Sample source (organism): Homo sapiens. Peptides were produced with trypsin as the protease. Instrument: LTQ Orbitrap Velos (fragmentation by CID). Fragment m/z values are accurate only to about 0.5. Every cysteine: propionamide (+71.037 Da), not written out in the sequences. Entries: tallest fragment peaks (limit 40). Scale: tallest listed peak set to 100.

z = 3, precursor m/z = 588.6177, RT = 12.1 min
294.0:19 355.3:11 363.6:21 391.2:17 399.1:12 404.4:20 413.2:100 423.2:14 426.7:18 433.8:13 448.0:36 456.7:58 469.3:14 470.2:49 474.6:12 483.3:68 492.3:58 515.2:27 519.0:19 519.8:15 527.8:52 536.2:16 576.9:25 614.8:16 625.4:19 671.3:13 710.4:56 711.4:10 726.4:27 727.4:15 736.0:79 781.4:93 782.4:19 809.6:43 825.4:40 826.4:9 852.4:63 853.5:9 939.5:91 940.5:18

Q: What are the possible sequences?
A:
1. DRDQPNVSAACLEFK, probability 99%

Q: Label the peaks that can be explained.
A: 363.6 is b6^2, 404.4 is b7-H2O^2, 413.2 is b7^2, 423.2 is y3, 426.7 is y7^2, 456.7 is b8^2, 470.2 is y8^2, 483.3 is b9-H2O^2, 492.3 is b9^2, 515.2 is b4, 527.8 is b10^2, 536.2 is y4, 576.9 is y10^2, 614.8 is b11^2, 625.4 is y11^2, 671.3 is b12^2, 710.4 is y5, 711.4 is y5 13C, 726.4 is b6, 727.4 is b6 13C, 736.0 is b13^2, 781.4 is y6, 782.4 is y6 13C, 809.6 is b14^2, 825.4 is b7, 826.4 is b7 13C, 852.4 is y7, 853.5 is y7 13C, 939.5 is y8, 940.5 is y8 13C

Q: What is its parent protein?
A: Cartilage intermediate layer protein 1 (CILP, O75339), residues 995 to 1009.

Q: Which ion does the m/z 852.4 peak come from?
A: m/z 852.4 is assigned as y7, that is, the last 7 residues (AACLEFK), charge 1+.

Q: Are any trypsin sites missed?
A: 1; cleavage was missed after R2.